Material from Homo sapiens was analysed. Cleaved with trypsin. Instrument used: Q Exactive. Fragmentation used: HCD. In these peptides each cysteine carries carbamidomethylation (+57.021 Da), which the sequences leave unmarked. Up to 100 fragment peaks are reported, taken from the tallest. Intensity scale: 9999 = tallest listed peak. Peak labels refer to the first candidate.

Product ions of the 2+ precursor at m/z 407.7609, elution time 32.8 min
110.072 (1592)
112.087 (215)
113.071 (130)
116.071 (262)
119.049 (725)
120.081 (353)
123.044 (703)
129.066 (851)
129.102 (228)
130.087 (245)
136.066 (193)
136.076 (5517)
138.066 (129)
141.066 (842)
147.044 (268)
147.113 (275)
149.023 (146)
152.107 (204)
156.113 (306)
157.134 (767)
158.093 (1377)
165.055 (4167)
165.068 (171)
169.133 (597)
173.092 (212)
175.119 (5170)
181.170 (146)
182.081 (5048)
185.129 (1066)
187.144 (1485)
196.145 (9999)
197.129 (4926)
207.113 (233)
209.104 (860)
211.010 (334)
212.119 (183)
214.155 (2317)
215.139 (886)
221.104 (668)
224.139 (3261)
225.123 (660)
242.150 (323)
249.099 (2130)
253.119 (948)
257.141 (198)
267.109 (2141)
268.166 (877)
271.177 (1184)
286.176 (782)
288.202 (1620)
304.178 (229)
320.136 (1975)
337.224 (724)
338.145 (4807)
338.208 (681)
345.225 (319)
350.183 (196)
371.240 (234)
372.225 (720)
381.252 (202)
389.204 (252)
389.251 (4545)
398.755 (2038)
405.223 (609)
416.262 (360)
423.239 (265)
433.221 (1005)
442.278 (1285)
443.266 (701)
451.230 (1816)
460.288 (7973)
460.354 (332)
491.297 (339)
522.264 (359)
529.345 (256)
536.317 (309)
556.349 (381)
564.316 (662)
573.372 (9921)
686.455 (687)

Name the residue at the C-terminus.
R, arginine.

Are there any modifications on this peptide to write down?
Nope.

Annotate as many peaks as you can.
{"175.119": "y(1) +R", "288.202": "y(2) +L", "389.251": "y(3) +T", "460.288": "y(4) +A", "573.372": "y(5) +L", "686.455": "y(6) +L", "242.150": "b(2) +QL", "158.093": "y(1)-NH3", "271.177": "y(2)-NH3", "371.240": "y(3)-H2O", "372.225": "y(3)-NH3", "442.278": "y(4)-H2O", "443.266": "y(4)-NH3", "556.349": "y(5)-NH3", "224.139": "b(2)-H2O", "225.123": "b(2)-NH3", "337.224": "b(3)-H2O", "338.208": "b(3)-NH3", "214.155": "a(2)", "398.755": "p-H2O^2", "157.134": "int. LA-CO", "173.092": "int. AT", "185.129": "int. LA", "187.144": "int. TL-CO", "197.129": "int. TL-H2O", "215.139": "int. TL", "268.166": "int. LAT-H2O", "286.176": "int. LAT", "112.087": "R-NH3 immonium"}

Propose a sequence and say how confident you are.
QLLATLR (confident)

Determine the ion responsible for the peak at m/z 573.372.
The peak at m/z 573.372 is y(5): the last 5 residues (LATLR), charge 1+.

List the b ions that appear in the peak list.
b2.

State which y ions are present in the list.
y1, y2, y3, y4, y5 and y6.

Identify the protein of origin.
Ribosomal RNA-processing protein 8 (RRP8, O43159), residues 39 to 45.